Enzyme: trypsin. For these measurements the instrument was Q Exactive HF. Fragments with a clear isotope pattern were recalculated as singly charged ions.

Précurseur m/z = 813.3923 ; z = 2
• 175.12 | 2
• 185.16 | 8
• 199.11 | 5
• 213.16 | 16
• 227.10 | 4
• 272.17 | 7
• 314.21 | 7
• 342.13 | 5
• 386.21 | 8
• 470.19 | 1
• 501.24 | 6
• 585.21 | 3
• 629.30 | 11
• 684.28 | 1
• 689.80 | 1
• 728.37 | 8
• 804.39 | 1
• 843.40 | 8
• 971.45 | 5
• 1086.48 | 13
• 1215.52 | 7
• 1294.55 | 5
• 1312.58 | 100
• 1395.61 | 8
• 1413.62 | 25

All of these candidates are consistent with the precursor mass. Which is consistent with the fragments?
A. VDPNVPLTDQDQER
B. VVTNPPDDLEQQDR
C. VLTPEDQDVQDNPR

Chosen: C (VLTPEDQDVQDNPR). Matched b and y ion counts: 1 for A, 1 for B and 14 for C.

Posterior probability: 0.99
Fragment ions: y1 (175.12), y2 (272.17), y3 (386.21), y4 (501.24), y5 (629.30), y6 (728.37), y7 (843.40), y8 (971.45), y9 (1086.48), y10 (1215.52), y11 (1312.58), y12 (1413.62), b2 (213.16), b3 (314.21), y11-H2O (1294.55), y12-H2O (1395.61), a2 (185.16), precursor-H2O++ (804.39), int. TP (199.11), int. PE (227.10), int. PED (342.13), int. PEDQ (470.19), int. PEDQD (585.21), int. PEDQDV (684.28)